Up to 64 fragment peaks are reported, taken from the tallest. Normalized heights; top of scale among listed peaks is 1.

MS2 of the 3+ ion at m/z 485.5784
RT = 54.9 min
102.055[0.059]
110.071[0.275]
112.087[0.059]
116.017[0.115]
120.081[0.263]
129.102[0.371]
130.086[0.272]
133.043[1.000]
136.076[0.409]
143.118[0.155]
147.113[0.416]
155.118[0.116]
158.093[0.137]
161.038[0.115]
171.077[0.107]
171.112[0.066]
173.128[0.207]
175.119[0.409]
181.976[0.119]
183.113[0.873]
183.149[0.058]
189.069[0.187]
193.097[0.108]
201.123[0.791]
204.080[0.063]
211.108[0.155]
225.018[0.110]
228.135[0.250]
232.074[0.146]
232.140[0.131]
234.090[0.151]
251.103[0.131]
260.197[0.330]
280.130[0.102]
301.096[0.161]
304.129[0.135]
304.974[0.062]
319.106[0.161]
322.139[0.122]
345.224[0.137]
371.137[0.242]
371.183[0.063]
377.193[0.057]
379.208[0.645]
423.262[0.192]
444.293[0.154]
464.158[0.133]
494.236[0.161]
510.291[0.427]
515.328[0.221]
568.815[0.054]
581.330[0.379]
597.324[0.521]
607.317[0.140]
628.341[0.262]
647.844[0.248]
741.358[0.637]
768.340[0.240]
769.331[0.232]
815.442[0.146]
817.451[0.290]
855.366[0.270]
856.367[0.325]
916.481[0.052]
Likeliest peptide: C[+57.0215]TGYRPILDGFR [99%]
Theoretical neutral mass: 1453.7136 Da
Share of listed intensity explained: 35%
From protein: Xanthine dehydrogenase (DPMN_101836, A0A9D4LLS0)
Neutral mass: 1453.713 Da
Peak identities:
ion	m/z
immonium R-NH3	112.087
immonium F	120.081
a1	133.043
immonium Y	136.076
y1-NH3	158.093
y1	175.119
a2	234.090
b3-H2O	301.096
int. TGY-H2O	304.129
b3	319.106
int. TGY	322.139
int. GYR	377.193
y3	379.208
b4-H2O	464.158
y4	494.236
y9(2+)	568.815
y10(2+)	597.324
y5	607.317
y11(2+)	647.844
y7	817.451

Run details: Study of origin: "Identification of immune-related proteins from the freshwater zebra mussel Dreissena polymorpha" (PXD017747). Organism of origin: Dreissena polymorpha. Proteins were proteolysed with trypsin. Spectrometer: Q Exactive HF.